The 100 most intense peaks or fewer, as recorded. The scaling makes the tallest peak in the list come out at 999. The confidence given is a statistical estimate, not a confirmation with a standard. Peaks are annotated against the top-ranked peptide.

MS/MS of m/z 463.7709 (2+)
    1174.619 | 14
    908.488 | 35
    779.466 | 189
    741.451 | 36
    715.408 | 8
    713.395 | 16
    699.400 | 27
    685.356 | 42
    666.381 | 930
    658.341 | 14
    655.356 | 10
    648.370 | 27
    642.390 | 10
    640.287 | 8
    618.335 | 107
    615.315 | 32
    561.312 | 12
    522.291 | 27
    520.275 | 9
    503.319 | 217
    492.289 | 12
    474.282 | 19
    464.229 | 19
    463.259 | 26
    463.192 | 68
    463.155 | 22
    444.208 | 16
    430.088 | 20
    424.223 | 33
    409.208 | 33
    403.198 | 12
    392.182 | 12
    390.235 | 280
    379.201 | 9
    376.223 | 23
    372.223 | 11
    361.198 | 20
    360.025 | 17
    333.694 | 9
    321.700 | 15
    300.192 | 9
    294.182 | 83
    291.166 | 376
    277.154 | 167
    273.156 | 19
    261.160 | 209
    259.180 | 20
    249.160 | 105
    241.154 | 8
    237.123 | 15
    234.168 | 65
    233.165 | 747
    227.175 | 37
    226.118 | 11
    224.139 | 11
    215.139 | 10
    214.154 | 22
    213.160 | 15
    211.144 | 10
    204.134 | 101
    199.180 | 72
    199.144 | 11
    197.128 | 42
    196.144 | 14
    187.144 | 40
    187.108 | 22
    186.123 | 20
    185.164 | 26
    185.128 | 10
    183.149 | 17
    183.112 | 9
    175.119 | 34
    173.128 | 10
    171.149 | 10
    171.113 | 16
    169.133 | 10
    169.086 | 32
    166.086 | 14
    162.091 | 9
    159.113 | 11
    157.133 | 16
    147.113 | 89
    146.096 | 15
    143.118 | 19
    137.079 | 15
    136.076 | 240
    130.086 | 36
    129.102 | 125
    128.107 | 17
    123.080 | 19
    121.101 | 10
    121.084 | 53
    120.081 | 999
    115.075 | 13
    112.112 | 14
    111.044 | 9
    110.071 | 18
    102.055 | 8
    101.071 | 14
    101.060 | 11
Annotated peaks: y1 +K 147.113; y2 +G 204.134; y3 +S 291.166; y4 +V 390.235; y5 +L 503.319; y6 +Y 666.381; y6^2 333.694; y7 +L 779.466; b2 +FL 261.160; b3 +Y 424.223; y1-H2O 129.102; y1-NH3 130.086; y2-H2O 186.123; y2-NH3 187.108; y3-H2O 273.156; y4-H2O 372.223; y6-H2O 648.370; a2 233.165; int(LV-CO) 185.164; int(LV) 213.160; int(LY-CO) 249.160; int(LY) 277.154; int(LVS) 300.192; int(YLV) 376.223; imm F 120.081; imm Y 136.076; imm F isotope 121.084; imm Y isotope 137.079; a2 isotope 234.168
Plausible peptides:
- FLYLVSGK (confident)
Matched intensity: 78% | Bond coverage: 7 of 7 | Stretches of unproven order: none

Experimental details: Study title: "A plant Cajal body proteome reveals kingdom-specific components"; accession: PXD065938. In terms of species, the sample is from Nicotiana benthamiana. Sample details: material: leaf nuclear fractions and isolated Cajal bodies; extract: fluorescence-activated sorted nuclei and particles, crosslink reversed; method: label-free, Orbitrap Exploris 480, top20 HCD; pooled peak list. Digestion of the proteins employed trypsin. Processing: isotope clusters collapsed and converted to charge 1; other peaks left as measured.